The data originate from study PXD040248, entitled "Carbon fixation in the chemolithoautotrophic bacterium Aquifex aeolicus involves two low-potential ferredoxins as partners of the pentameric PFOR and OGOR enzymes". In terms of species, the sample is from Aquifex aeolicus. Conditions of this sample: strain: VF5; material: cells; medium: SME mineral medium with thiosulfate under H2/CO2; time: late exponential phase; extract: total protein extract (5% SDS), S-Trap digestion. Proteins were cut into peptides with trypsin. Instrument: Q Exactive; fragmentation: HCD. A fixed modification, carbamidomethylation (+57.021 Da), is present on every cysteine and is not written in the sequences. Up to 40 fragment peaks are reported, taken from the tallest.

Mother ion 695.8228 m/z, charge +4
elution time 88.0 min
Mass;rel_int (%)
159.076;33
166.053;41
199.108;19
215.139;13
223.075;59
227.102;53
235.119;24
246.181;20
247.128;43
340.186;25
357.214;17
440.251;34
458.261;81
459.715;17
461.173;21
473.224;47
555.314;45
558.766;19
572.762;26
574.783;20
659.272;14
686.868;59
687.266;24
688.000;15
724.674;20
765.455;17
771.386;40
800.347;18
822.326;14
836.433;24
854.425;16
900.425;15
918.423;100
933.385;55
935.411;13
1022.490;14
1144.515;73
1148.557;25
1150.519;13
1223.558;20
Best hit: KLEEEEQIKEGHTFTDEQASDLGM(ox)
Chance of being right: 60%
Lower-ranked matches: something unlisted (40%)
Neutral mass: 2779.262 Da
Peaks accounted for: y2 (223.08), y1 (166.05), y2-CH4SO (159.08), b18^3 (724.67), b17^2 (1022.49)